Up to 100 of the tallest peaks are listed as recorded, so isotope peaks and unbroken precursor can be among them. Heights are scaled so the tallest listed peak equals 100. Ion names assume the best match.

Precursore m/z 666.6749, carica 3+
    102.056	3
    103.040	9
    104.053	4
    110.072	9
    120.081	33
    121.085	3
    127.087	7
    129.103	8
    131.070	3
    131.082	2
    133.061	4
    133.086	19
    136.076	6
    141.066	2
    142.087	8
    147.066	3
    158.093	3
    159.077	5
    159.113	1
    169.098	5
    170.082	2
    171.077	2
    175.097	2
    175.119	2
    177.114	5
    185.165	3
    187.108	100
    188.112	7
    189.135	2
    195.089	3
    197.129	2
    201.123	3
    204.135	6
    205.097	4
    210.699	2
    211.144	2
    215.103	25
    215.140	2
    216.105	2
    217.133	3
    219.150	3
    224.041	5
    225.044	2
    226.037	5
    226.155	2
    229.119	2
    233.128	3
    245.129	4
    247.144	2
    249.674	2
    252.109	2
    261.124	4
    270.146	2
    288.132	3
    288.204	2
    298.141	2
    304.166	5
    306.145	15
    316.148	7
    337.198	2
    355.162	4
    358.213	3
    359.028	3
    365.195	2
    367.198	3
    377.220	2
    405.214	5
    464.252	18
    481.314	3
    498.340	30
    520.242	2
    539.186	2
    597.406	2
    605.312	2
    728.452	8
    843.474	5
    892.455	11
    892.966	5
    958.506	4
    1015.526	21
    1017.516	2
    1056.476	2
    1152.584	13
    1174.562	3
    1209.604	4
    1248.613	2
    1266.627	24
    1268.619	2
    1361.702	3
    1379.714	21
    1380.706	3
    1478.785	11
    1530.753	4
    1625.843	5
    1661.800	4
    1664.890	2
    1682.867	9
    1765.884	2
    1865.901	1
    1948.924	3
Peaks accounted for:
m/z 189.135: y1
m/z 288.204: y2
m/z 498.340: y4
m/z 249.674: y4^2
m/z 597.406: y5
m/z 728.452: y6
m/z 843.474: y7
m/z 958.506: y8
m/z 1015.526: y9
m/z 1152.584: y10
m/z 1209.604: y11
m/z 605.312: y11^2
m/z 1266.627: y12
m/z 1379.714: y13
m/z 1478.785: y14
m/z 1625.843: y15
m/z 1682.867: y16
m/z 892.455: y17^2
m/z 215.103: b2
m/z 316.148: b3
m/z 520.242: b5
m/z 481.314: y4-NH3
m/z 1248.613: y12-H2O
m/z 1361.702: y13-H2O
m/z 1765.884: y17-H2O
m/z 298.141: b3-H2O
m/z 355.162: b4-H2O
m/z 187.108: a2
m/z 131.082: internal TG-CO
m/z 141.066: internal TG-H2O
m/z 159.077: internal TG
m/z 195.089: internal GH
m/z 197.129: internal VP
m/z 201.123: internal VT
m/z 205.097: internal GF
m/z 211.144: internal PL
m/z 219.150: internal FV-CO
m/z 247.144: internal FV
m/z 252.109: internal GGH
m/z 288.132: internal TGF-H2O
m/z 304.166: internal GFV
m/z 306.145: internal TGF
m/z 365.195: internal LGGH
m/z 405.214: internal VTGF
m/z 104.053: imm(M)
m/z 110.072: imm(H)
m/z 120.081: imm(F)
m/z 121.085: imm(F) iso1
m/z 188.112: a2 iso1
m/z 216.105: b2 iso1
m/z 1380.706: y13 iso1
Potential peptides:
1) DVTGFVLGGHGDDMVPLVR[+14.0157] (prob. 80%)
Measured neutral mass: 1997.003 Da

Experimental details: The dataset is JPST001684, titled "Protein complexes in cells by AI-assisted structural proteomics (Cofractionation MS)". Sample species: Bacillus subtilis subsp. subtilis str. 168. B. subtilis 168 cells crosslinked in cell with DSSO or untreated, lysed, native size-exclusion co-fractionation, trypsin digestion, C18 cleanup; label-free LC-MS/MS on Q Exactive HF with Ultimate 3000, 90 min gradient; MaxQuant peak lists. Sample details: strain: 168. The digesting enzyme was trypsin.